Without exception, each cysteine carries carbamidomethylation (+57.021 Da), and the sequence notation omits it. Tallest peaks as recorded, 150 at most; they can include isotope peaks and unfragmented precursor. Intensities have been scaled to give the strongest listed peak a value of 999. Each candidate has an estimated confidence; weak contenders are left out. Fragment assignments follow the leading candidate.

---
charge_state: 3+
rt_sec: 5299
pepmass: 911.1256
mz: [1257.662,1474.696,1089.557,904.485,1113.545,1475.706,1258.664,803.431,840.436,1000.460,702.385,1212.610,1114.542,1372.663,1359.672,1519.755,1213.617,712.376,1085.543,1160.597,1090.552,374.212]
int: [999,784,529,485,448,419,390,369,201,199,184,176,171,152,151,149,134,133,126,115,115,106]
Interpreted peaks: y14 (1257.662); b12 (1474.696); y12 (1089.557); y10 (904.485); b9 (1113.545); b12 13C (1475.706); y14 13C (1258.664); y9 (803.431); b7 (840.436); b8 (1000.460); y8 (702.385); b10 (1212.610); b9 13C (1114.542); y15 (1372.663); b11 (1359.672); y16 (1519.755); b10 13C (1213.617); b6 (712.376); a9 (1085.543); y13 (1160.597); y12 13C (1090.552); y4 (374.212)
Match: NNDRVIQCIVFDPAGQTTGSLAGAAR 99%
Mods: only the fixed ones
Formula: C114H187N37O39S
Theoretical neutral mass: 2730.3508 Da
Mass error: +1.5 ppm
Intensity explained: 100%
Bonds covered: 13 of 25
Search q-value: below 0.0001
Source protein: Septum formation-related domain-containing protein (F6W70_09430, A0AAD3X7P6)
Neutral mass: 2730.355 Da

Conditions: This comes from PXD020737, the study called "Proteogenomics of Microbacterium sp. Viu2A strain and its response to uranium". This sample is of Microbacterium sp. origin. Experimental condition: strain: Viu2A. The peptides come from proteins digested with trypsin. Which instrument? Q Exactive HF.